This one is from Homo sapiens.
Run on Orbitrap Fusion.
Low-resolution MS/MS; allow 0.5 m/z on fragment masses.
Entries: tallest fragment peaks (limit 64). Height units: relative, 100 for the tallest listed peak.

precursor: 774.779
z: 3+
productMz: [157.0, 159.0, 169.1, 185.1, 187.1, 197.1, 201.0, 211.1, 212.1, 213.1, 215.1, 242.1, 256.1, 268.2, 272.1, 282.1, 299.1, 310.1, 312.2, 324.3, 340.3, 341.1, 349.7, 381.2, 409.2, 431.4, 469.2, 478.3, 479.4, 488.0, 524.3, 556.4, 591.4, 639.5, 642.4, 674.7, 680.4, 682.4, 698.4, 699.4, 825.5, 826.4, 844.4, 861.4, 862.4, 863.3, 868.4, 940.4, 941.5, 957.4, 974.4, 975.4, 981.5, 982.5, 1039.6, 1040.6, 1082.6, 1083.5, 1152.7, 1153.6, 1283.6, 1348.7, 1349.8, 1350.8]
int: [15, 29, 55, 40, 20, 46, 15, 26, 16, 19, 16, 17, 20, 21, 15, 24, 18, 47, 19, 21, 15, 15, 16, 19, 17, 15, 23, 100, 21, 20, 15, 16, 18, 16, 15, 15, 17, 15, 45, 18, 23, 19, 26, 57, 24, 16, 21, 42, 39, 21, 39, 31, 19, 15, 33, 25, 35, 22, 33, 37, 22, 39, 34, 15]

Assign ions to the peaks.
478.3 = y4; 861.4 = b8; 698.4 = b7; 940.4 = y8; 1348.7 = y12; 974.4 = b9; 1349.8 = y12+i; 1152.7 = y10; 1039.6 = y9; 844.4 = b8-17; 1040.6 = y9+i; 862.4 = b8+i; 825.5 = y7; 469.2 = b5; 1283.6 = b12; 957.4 = b9-17; 479.4 = y4+i; 268.2 = y2; 381.2 = y3; 591.4 = y5; 299.1 = b3; 699.4 = b7+i; 642.4 = b12^2

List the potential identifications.
NPSGLTQYIPVLVDSFLPLLK(+8.01)
Estimated confidence: 99%
Other candidates: none in contention

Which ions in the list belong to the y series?
y2, y3, y4, y5, y7, y8, y9, y10 and y12.

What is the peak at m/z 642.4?
The peak at m/z 642.4 is the ion b12^2, which here means the first 12 residues (NPSGLTQYIPVL), charge 2+.

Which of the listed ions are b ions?
b3, b5, b7, b8, b9 and b12.

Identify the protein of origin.
Stalled ribosome sensor GCN1 (GCN1, Q92616), residues 869 to 889.